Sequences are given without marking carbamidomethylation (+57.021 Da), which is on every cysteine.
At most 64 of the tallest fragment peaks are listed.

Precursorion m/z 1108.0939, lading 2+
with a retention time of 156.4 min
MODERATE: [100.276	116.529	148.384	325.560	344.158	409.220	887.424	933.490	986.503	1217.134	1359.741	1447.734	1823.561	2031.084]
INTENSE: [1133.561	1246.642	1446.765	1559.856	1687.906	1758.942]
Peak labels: 409.220: y3; 887.424: y7; 986.503: y8; 1133.561: y9; 1246.642: y10; 1359.741: y11; 1446.765: y12; 1559.856: y13; 1687.906: y15; 1758.942: y16; 2031.084: y20
Assignment: LASGGAAGALSLLFVYSLDYAR
Confidence: 0.99
Modified residues: none | Share of listed intensity explained: 71% | From protein: ADP,ATP carrier protein 2 (PET9, P18239) | Residues: 131-152 | Taxon: Saccharomyces cerevisiae | Measured neutral mass: 2214.173 Da

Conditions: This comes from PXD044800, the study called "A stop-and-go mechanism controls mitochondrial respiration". The sample was sourced from Saccharomyces cerevisiae. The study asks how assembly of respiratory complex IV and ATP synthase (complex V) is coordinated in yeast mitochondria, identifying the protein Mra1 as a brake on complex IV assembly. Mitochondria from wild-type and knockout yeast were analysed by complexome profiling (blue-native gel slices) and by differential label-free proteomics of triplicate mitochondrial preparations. Recorded for this sample: material: mitochondria. enzyme=trypsin. Spectra from Orbitrap Exploris 480.